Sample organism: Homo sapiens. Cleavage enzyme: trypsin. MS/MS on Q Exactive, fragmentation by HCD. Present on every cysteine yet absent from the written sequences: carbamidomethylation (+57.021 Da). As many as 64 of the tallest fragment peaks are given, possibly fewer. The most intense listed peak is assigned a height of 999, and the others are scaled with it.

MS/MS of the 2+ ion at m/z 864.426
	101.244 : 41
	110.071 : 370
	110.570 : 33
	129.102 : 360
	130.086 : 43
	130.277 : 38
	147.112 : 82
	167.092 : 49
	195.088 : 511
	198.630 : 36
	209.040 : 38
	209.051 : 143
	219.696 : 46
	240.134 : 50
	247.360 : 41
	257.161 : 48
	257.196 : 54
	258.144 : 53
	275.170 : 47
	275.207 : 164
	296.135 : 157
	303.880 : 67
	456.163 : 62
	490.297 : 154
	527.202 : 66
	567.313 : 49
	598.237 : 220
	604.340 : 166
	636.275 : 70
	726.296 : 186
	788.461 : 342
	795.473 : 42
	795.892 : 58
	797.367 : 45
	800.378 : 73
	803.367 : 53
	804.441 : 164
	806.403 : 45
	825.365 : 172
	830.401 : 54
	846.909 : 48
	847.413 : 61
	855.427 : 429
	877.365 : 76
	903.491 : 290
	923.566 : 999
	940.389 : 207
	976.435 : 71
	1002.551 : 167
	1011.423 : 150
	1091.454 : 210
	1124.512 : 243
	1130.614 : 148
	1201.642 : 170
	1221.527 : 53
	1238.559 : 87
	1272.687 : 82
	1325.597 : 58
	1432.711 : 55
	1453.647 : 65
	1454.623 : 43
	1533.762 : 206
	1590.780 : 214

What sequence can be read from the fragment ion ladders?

With a charge of 2+, the precursor at m/z 864.426 amounts to 1726.837 Da as a neutral molecule.

y-ion series, C-terminus onward, starting at 19.018 (water plus a proton):
y1 147.112: +128.094 = K
y2 275.207: +128.095 = K
y4 490.297: +215.090 = possibly N + T, or Q + S (order not shown)
y5 604.340: +114.043 = N
y7 788.461: +184.121 = possibly A + L/I (order not shown)
y8 903.491: +115.030 = D
y9 1002.551: +99.060 = V
y10 1130.614: +128.063 = Q
y11 1201.642: +71.028 = A
y12 1272.687: +71.045 = A
y13 1432.711: +160.024 = C(+57.02)
y14 1533.762: +101.051 = T
y15 1590.780: +57.018 = G
From the final y ion to the full peptide (MH+): 137.06 = H

b series | from N-terminus | start H+ (1.007):
b2 195.088: +194.081 = possibly G + H (order not shown)
b3 296.135: +101.047 = T
b4 456.163: +160.028 = C(+57.02)
b5 527.202: +71.039 = A
b6 598.237: +71.035 = A
b7 726.296: +128.059 = Q
b8 825.365: +99.069 = V
b9 940.389: +115.024 = D
b10 1011.423: +71.034 = A
b11 1124.512: +113.089 = L/I
b12 1238.559: +114.047 = N
b13 1325.597: +87.038 = S
b14 1453.647: +128.050 = Q
Gap from the last b ion to MH+ - H2O: 256.19 = a mass that would fit K + K

Spectrum assigned to HGTCAAQVDALNSQKK (calc. 1726.842 Da). Caveat: nothing in these steps tells L from I.

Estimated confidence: almost certain
Annotation: Imm-H (110.071), y_1-H2O (129.102), y_1-NH3 (130.086), y_1 (147.112), a_2 (167.092), b_2 (195.088), int(QK) (257.161), y_2-H2O (257.196), y_2 (275.207), b_3 (296.135), b_4 (456.163), y_4 (490.297), b_5 (527.202), b_6 (598.237), y_5 (604.340), b_7 (726.296), y_7 (788.461), y_15 2+ (795.892), a_8 (797.367), b_8 (825.365), parent-H2O 2+ (855.427), y_8 (903.491), b_9 (940.389), y_9 (1002.551), b_10 (1011.423), b_11 (1124.512), y_10 (1130.614), y_11 (1201.642), b_12-NH3 (1221.527), b_12 (1238.559), y_12 (1272.687), b_13 (1325.597), y_13 (1432.711), b_14 (1453.647), y_14 (1533.762), y_15 (1590.780)